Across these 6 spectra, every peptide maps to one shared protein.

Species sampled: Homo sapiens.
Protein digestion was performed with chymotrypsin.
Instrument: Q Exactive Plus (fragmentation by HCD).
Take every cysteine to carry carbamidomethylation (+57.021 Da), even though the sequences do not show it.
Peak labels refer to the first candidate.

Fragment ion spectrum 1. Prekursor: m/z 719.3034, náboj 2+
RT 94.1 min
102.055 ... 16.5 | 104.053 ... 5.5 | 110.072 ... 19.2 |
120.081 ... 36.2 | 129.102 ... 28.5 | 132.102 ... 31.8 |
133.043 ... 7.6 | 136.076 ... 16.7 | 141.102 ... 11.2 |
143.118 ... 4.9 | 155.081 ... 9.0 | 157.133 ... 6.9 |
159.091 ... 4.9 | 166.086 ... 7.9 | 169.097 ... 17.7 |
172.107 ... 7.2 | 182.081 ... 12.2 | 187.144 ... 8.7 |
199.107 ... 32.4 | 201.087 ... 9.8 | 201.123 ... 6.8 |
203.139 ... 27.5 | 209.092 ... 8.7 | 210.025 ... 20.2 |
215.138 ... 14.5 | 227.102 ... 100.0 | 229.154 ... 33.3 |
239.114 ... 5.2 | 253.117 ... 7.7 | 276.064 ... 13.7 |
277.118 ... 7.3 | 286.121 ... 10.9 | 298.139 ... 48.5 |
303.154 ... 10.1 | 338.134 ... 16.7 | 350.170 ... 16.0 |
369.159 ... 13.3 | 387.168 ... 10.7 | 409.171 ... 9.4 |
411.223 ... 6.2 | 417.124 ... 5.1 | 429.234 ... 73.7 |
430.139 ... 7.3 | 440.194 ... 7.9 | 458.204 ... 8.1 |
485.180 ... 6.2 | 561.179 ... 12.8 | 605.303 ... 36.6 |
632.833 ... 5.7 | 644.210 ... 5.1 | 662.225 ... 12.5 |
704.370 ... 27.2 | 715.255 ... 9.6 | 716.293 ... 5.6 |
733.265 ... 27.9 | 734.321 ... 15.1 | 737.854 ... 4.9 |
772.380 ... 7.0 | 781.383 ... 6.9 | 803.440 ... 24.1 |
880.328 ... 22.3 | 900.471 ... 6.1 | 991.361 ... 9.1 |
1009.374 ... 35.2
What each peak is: 429.234 is y4 | 298.139 is internal-PEA | 120.081 is imm. F | 1009.374 is b9 | 132.102 is y1 | 733.265 is b7 | 203.139 is y2 | 880.328 is b8 | 102.055 is imm. E | 276.064 is b2 | 561.179 is b5 | 662.225 is b6 | 286.121 is internal-PGM | 387.168 is internal-PGMT | 715.255 is b7-H2O | 991.361 is b9-H2O | 458.204 is internal-PGMTA | 133.043 is a1 | 430.139 is b4 | 411.223 is y4-H2O | 104.053 is imm. M | 644.210 is b6-H2O
Peptide: CDPGMTAFEPEAL
How sure: almost certain

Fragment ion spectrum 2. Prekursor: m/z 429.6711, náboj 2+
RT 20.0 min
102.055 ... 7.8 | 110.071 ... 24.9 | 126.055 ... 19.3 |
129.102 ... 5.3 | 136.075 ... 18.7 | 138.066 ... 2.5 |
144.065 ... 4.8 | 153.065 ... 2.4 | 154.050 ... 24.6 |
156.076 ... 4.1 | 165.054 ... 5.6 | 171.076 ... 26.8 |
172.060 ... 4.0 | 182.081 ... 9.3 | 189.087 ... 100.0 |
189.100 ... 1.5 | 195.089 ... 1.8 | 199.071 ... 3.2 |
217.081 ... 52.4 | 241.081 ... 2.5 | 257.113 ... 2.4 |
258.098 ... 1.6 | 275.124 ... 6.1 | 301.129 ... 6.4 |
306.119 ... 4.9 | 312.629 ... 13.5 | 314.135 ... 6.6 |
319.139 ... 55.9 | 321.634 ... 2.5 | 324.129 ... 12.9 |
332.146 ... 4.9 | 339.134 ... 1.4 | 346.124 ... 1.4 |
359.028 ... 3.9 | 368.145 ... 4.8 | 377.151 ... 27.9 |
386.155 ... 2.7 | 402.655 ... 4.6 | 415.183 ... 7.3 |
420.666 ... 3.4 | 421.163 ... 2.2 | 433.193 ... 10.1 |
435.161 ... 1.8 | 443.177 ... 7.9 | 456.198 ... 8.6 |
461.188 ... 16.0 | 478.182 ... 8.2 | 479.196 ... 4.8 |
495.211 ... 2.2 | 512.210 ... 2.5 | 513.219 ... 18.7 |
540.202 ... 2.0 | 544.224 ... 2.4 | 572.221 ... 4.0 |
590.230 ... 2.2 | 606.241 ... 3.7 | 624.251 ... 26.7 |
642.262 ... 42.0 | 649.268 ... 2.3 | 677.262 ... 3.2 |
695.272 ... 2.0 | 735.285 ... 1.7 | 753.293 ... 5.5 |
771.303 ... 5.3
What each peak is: 189.087 is a2 | 319.139 is y2 | 217.081 is b2 | 642.262 is y5 | 377.151 is y6-H2O^2 | 624.251 is y5-H2O | 110.071 is imm. H | 513.219 is y4 | 136.075 is imm. Y | 461.188 is internal-EGHH | 312.629 is y5-H2O^2 | 324.129 is internal-EGH | 182.081 is y1 | 456.198 is y3 | 102.055 is imm. E | 301.129 is y2-H2O | 275.124 is internal-HH | 753.293 is y6-H2O | 771.303 is y6 | 306.119 is internal-EGH-H2O | 332.146 is internal-GHH | 420.666 is parent-H2O^2 | 199.071 is b2-H2O | 677.262 is b6 | 386.155 is y6^2 | 512.210 is a5 | 321.634 is y5^2 | 257.113 is y4^2 | 649.268 is a6 | 421.163 is parent-NH3^2 | 495.211 is y4-H2O | 540.202 is b5 | 195.089 is internal-GH | 339.134 is b6^2 | 346.124 is b3
Peptide: SEEGHHY
How sure: almost certain

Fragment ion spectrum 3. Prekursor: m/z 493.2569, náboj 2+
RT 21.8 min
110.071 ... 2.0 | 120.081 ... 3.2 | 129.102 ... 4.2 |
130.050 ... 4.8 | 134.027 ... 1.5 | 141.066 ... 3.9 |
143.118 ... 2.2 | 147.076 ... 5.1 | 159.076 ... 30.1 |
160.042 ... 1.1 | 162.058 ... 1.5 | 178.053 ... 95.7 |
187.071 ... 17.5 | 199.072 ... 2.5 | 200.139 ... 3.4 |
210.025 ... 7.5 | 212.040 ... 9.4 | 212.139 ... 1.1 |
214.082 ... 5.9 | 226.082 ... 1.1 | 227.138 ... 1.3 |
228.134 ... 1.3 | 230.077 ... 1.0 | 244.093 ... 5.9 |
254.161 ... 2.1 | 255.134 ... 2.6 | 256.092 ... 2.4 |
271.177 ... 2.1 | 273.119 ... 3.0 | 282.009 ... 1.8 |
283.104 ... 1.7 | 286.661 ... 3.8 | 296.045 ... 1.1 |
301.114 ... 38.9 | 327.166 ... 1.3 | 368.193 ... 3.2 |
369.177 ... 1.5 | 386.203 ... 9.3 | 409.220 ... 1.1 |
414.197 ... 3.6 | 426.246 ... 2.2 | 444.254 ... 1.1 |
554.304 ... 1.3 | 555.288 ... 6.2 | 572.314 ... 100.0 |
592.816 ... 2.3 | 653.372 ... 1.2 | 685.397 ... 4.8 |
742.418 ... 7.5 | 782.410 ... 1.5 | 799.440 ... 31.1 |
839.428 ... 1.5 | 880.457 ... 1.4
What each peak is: 572.314 is y5 | 301.114 is b4 | 799.440 is y8 | 159.076 is a2 | 187.071 is b2 | 386.203 is a5 | 742.418 is y7 | 555.288 is y5-NH3 | 244.093 is b3 | 147.076 is y1 | 130.050 is y1-NH3 | 685.397 is y6 | 286.661 is y5^2 | 414.197 is b5 | 273.119 is a4 | 426.246 is internal-PRTA | 254.161 is internal-PR | 283.104 is b4-H2O | 782.410 is y8-NH3 | 839.428 is b9 | 228.134 is internal-GGI | 554.304 is y5-H2O | 226.082 is b3-H2O
Peptide: DAGGIPRTAQ
How sure: almost certain

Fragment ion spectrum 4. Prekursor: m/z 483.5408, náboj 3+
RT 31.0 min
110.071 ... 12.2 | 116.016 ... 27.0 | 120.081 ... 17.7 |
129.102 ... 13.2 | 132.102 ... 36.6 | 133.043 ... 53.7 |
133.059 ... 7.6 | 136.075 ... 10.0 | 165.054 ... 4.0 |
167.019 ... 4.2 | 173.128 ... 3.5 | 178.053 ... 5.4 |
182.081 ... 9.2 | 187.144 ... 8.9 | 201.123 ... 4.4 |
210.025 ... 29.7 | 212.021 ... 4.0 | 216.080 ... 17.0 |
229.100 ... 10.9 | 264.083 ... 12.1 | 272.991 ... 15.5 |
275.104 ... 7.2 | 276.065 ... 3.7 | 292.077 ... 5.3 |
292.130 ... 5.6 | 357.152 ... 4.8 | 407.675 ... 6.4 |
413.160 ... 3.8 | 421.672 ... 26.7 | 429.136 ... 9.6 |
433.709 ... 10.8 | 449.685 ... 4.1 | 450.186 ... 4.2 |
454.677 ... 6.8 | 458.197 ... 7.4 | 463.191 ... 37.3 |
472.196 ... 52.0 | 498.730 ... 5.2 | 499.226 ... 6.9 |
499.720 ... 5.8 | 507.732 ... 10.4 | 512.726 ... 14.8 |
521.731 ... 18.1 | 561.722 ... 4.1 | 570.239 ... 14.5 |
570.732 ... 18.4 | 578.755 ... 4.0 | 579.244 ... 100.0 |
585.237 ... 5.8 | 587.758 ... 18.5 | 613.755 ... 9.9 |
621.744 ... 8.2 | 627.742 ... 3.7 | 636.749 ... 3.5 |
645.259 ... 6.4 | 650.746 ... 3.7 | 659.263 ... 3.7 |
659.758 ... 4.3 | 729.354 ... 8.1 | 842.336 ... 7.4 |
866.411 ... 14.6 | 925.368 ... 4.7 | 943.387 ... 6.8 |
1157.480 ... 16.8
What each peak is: 579.244 is b9^2 | 133.043 is a1 | 472.196 is b7^2 | 463.191 is b7-H2O^2 | 132.102 is y1 | 421.672 is b6^2 | 570.732 is b9-NH3^2 | 521.731 is b8^2 | 1157.480 is b9 | 512.726 is b8-H2O^2 | 570.239 is b9-H2O^2 | 110.071 is imm. H | 264.083 is a2 | 429.136 is b3 | 842.336 is b6 | 943.387 is b7 | 585.237 is b4 | 292.130 is y2 | 292.077 is b2 | 357.152 is b5^2 | 925.368 is b7-H2O | 201.123 is internal-TV | 413.160 is b6-NH3^2 | 276.065 is internal-DC | 659.263 is b10^2 | 650.746 is b10-NH3^2 | 173.128 is internal-TV-CO
Peptide: CMHRQETVDCL
How sure: almost certain

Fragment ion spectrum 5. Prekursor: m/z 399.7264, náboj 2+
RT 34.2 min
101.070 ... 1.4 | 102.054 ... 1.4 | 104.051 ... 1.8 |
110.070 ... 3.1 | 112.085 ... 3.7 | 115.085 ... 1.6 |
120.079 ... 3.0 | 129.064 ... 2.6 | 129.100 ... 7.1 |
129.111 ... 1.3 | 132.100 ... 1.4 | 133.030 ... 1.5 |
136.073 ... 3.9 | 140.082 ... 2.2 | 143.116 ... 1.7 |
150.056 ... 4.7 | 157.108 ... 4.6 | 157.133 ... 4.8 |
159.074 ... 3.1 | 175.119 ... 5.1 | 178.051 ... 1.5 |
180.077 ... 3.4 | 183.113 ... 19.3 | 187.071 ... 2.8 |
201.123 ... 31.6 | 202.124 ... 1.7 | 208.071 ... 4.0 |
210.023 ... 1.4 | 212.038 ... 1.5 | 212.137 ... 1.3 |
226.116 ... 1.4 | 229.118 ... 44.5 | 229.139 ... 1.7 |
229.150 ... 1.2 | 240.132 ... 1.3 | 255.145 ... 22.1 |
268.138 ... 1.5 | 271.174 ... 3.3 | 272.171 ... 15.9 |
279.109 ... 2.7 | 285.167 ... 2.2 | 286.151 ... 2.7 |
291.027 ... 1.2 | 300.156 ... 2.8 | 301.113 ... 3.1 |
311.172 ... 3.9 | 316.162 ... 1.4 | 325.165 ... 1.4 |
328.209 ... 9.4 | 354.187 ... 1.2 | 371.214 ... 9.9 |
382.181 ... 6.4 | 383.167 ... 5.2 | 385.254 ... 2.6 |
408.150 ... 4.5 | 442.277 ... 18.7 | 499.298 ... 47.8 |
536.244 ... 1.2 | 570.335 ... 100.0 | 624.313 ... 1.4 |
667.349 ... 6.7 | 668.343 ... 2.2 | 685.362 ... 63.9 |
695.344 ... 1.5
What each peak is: 570.335 is y6 | 685.362 is y7 | 499.298 is y5 | 229.118 is b2 | 201.123 is a2 | 255.145 is y2-NH3 | 442.277 is y4 | 272.171 is y2 | 667.349 is y7-H2O | 175.119 is y1 | 157.108 is y1-H2O | 112.085 is imm. R-NH3 | 301.113 is internal-DAGG | 300.156 is b3 | 187.071 is internal-DA | 385.254 is y3
Peptide: LDAGGIPR
How sure: almost certain

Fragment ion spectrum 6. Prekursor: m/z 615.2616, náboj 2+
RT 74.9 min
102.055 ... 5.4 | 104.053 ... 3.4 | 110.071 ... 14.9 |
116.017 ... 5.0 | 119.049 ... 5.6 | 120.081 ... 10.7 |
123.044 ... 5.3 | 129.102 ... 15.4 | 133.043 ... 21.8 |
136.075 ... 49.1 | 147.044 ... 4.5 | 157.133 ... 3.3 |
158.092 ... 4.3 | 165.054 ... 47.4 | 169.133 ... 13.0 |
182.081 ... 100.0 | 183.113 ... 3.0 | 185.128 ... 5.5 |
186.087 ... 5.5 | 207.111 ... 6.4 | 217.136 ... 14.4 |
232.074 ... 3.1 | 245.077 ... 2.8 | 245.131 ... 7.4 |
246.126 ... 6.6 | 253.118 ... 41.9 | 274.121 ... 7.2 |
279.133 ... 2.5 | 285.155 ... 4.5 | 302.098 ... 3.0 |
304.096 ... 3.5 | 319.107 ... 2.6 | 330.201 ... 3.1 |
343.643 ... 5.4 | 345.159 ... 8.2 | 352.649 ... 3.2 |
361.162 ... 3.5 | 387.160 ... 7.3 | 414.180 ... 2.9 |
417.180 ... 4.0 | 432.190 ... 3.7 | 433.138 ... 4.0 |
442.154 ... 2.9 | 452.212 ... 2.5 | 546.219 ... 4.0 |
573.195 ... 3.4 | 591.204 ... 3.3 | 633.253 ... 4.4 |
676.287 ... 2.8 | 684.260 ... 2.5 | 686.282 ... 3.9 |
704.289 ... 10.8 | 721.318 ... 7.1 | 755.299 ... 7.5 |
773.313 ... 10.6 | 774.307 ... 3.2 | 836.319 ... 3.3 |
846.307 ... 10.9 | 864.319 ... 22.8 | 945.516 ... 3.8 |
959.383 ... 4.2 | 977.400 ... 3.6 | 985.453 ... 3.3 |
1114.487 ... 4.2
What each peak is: 182.081 is y1 | 136.075 is imm. Y | 253.118 is y2 | 864.319 is b8 | 133.043 is imm. C(cam) | 217.136 is a2 | 846.307 is b8-H2O | 704.289 is b7 | 345.159 is internal-ACI | 245.131 is b2 | 274.121 is internal-CI | 246.126 is internal-CI-CO | 185.128 is internal-IA | 102.055 is imm. E | 633.253 is b6 | 959.383 is b9-H2O | 417.180 is b4 | 433.138 is internal-MGDE | 546.219 is b5 | 686.282 is b7-H2O | 432.190 is internal-SACI | 977.400 is b9 | 304.096 is internal-MGD | 104.053 is imm. M | 157.133 is internal-IA-CO | 232.074 is internal-AC | 302.098 is internal-GDE | 245.077 is internal-DE | 319.107 is internal-SAC
Peptide: LMGDESACIAY
How sure: almost certain

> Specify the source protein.
Calcium/calmodulin-dependent protein kinase type II subunit alpha (CAMK2A, Q9UQM7).

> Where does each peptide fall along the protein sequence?
SEEGHHY (80-86), CMHRQETVDCL (280-290), CDPGMTAFEPEAL (373-385), LMGDESACIAY (421-431), LDAGGIPR (438-445), DAGGIPRTAQ (439-448).

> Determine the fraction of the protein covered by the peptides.
53 of the 478 residues, or 11%.